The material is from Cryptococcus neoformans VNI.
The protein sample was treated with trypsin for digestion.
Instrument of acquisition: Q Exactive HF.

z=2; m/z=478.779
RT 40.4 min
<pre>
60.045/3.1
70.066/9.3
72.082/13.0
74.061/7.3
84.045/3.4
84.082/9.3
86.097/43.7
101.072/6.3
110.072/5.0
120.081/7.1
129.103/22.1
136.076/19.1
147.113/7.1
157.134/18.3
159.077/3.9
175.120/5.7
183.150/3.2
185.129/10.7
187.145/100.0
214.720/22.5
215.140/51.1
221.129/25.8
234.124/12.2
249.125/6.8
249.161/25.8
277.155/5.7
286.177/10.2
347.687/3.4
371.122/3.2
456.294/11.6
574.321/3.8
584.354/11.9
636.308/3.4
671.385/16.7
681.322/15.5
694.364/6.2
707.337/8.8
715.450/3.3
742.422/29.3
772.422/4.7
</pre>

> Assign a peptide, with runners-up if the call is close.
* TLASGAPLAR, near certain

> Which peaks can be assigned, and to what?
60.05 imm. S, 70.07 imm. P, 74.06 a1, 86.10 imm. L/I, 157.13 int LA-CO, 159.08 int AS, 175.12 y1, 185.13 int LA, 187.15 a2, 215.14 b2, 286.18 b3, 456.29 y4, 584.35 y6, 671.39 y7, 742.42 y8

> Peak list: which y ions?
y1, y4, y6, y7 and y8.

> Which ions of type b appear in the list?
b2 and b3.